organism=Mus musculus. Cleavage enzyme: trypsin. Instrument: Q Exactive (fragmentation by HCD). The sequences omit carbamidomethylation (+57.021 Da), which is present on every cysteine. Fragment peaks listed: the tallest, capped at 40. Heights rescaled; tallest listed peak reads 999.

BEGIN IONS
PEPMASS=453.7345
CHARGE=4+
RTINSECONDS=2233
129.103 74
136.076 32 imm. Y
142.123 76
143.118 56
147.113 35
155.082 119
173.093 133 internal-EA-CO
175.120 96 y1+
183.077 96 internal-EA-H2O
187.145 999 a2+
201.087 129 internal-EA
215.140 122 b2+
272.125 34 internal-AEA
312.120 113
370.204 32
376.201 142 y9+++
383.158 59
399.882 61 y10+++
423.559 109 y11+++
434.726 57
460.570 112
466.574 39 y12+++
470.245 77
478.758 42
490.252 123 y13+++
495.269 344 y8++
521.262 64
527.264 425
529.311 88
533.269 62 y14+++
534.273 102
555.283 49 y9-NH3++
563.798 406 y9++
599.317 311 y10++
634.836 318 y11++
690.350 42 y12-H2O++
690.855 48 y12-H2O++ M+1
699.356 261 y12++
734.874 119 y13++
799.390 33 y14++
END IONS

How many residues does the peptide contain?
It has 16 residues.

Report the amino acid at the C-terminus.
It is arginine (R).

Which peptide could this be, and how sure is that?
{"TIEAEAAHGTVTRHYR": 0.99}

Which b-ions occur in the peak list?
b2.

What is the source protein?
Isocitrate dehydrogenase [NADP], mitochondrial (Idh2, P54071), residues 341 to 356.

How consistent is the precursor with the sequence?
The theoretical m/z is 453.7341, which gives an error of +0.8 ppm.

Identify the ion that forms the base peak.
What appears at m/z 187.145 is a2+, namely the first 2 residues (TI), charge 1+, minus CO.